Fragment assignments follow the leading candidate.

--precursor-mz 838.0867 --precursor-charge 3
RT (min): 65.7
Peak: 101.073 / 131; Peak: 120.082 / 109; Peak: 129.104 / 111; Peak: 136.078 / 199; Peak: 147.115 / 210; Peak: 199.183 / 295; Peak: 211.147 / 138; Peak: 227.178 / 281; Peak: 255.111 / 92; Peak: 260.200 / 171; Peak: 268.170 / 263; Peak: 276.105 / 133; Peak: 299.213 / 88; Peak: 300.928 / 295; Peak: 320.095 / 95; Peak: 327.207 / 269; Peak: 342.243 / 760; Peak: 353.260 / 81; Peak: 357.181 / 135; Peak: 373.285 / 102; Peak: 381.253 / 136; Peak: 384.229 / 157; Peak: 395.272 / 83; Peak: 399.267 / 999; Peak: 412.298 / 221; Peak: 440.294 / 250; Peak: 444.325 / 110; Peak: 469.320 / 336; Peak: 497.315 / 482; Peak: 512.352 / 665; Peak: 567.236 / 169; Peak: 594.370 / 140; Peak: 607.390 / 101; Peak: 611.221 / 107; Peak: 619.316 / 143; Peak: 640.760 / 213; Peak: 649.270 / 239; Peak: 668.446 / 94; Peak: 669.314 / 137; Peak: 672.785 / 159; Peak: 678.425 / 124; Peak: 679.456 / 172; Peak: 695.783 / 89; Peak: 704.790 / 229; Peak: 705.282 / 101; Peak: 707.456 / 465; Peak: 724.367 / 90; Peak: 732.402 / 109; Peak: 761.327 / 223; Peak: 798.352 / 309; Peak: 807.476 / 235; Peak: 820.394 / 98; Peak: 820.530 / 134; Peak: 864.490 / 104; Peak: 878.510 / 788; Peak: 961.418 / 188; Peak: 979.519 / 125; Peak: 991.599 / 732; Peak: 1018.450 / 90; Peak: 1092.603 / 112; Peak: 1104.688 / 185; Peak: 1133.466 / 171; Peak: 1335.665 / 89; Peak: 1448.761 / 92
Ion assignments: 147.115: y1 | 260.200: y2 | 373.285: y3 | 444.325: y4 | 607.390: y5 | 669.314: b6 | 798.352: b7 | 961.418: b8 | 1018.450: b9 | 1133.466: b10 | 567.236: b10++ | 129.104: y1-H2O | 101.073: imm. Q | 136.078: imm. Y
Top hit: M[+15.9949]VHN[+0.9840]GIEYGDMQLIAESYALLK - fair; else MVH[+15.9949]N[+0.9840]GIEYGDMQLIAESYALLK - speculative
The doubt is over which residue is modified.

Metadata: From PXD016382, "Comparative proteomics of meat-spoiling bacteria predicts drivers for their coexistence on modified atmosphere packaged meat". The peptides come from proteins digested with trypsin. Fragmentation by HCD; spectra measured on Q Exactive HF-X.